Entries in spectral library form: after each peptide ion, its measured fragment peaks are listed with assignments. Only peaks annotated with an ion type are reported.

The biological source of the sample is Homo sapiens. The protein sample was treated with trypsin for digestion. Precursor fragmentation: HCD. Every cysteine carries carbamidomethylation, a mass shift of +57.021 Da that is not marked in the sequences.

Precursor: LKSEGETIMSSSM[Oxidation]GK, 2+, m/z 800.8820
```
picco 129.102: 999 y1-H2O
picco 147.113: 24 y1
picco 186.122: 18 y2-H2O
picco 204.134: 105 y2
picco 217.081: 28 int. SE
picco 225.160: 22 b2-NH3
picco 242.186: 332 b2
picco 311.206: 28 b3-H2O
picco 329.217: 84 b3
picco 351.169: 34 y3
picco 438.200: 74 y4
picco 458.258: 36 b4
picco 461.237: 22 y5-CH4SO
picco 515.283: 27 b5
picco 525.235: 94 y5
picco 548.266: 65 y6-CH4SO
picco 612.263: 240 y6
picco 644.326: 88 b6
picco 679.307: 107 y7-CH4SO
picco 712.338: 36 y14-CH4SO++
picco 712.838: 60 y14-CH4SO++ iso1
picco 743.306: 214 y7
picco 744.332: 219 y14++
picco 768.881: 452 prec-CH4SO++
picco 769.384: 463 prec-CH4SO++ iso1
picco 791.879: 131 prec-H2O++
picco 792.382: 147 prec-NH3++
picco 840.449: 39 b8-H2O
picco 856.394: 122 y8
picco 858.449: 75 b8
picco 893.433: 39 y9-CH4SO
picco 957.439: 166 y9
picco 989.506: 78 b9
picco 1079.505: 121 y11-CH4SO
picco 1143.498: 143 y11
picco 1208.548: 39 y12-CH4SO
picco 1272.526: 37 y12
picco 1295.576: 315 y13-CH4SO
picco 1342.573: 26 y13-NH3
picco 1359.580: 436 y13
```
Certainty: high, 99%

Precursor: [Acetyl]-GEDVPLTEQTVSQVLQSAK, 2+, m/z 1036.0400
```
picco 129.102: 161 y1-H2O
picco 130.086: 82 y1-NH3
picco 147.113: 178 y1
picco 201.125: 90 y2-NH3
picco 216.099: 85 int. SQ
picco 218.150: 115 y2
picco 242.149: 96 int. LQ
picco 245.076: 94 int. ED
picco 305.182: 524 y3
picco 326.100: 223 b3-H2O
picco 425.170: 97 b4-H2O
picco 433.238: 214 y4
picco 546.326: 603 y5
picco 645.400: 366 y6
picco 814.946: 647 y15++
picco 815.450: 999 y15++ iso1
picco 860.486: 518 y8
picco 1027.035: 527 prec-H2O++
picco 1060.608: 352 y10
picco 1188.645: 151 y11
picco 1211.582: 171 b11
picco 1317.716: 180 y12
picco 1418.751: 452 y13
picco 1525.746: 148 b14
picco 1628.894: 580 y15
picco 1638.815: 169 b15
```
Certainty: fairly high, 90%